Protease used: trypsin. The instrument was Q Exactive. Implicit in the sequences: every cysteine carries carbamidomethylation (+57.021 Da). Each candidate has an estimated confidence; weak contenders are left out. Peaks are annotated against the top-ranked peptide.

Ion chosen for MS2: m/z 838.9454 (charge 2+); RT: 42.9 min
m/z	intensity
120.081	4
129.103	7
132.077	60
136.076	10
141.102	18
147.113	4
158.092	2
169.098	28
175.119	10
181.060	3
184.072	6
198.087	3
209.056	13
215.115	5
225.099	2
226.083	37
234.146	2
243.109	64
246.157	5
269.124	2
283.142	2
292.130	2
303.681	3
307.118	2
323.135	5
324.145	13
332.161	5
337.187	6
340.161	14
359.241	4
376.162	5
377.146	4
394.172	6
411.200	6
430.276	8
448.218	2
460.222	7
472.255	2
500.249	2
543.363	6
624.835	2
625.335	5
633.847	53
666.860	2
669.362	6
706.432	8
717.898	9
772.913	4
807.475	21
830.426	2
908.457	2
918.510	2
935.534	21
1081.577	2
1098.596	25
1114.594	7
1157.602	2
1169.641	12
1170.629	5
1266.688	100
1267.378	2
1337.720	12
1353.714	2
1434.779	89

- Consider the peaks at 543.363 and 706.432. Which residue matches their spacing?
  Observed difference: 163.069. Matching residue: tyrosine (Y). Residue mass: 163.063.

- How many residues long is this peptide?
  15 amino acid residues.

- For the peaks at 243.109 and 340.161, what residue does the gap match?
  The gap amounts to 97.052; the matching residue is proline (P) at residue mass 97.053.

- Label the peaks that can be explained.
  y1 +R at 175.119 | y2 +A at 246.157 | y3 +L at 359.241 | y4 +A at 430.276 | y5 +L at 543.363 | y6 +Y at 706.432 | y7 +T at 807.475 | y8 +Q at 935.534 | y9 +Y at 1098.596 | y10 +A at 1169.641 | y11 +P at 1266.688 | y11 2+ at 633.847 | y12 +A at 1337.720 | y12 2+ at 669.362 | y13 +P at 1434.779 | y13 2+ at 717.898 | b2 +NQ at 243.109 | b3 +P at 340.161 | b4 +A at 411.200 | y1-NH3 at 158.092 | y8-NH3 at 918.510 | y9-NH3 at 1081.577 | y11-NH3 2+ at 625.335 | y14-H2O 2+ at 772.913 | b2-H2O at 225.099 | b2-NH3 at 226.083 | b3-NH3 at 323.135 | b4-NH3 at 394.172 | a2 at 215.115 | precursor-NH3 2+ at 830.426 | int. PA-CO at 141.102 | int. PA at 169.098 | int. YQ at 292.130 | int. PAY at 332.161 | int. PAPA at 337.187 | int. PAYQ at 460.222 | int. PAPAY at 500.249 | immonium Y at 136.076

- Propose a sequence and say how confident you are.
  NQPAPAYQTYLALAR 99%

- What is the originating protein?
  Tetratricopeptide repeat protein (DPR02_04640, A0AAQ0JNE5, Burkholderia cepacia), residues 92 to 106; number of other genes with the same peptide: 6.

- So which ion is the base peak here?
  m/z 1266.688 is y11: the last 11 residues (PAYQTYLALAR), charge 1+.

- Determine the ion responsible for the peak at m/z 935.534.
  The peak at m/z 935.534 is the ion y8, which here means the last 8 residues (QTYLALAR), charge 1+.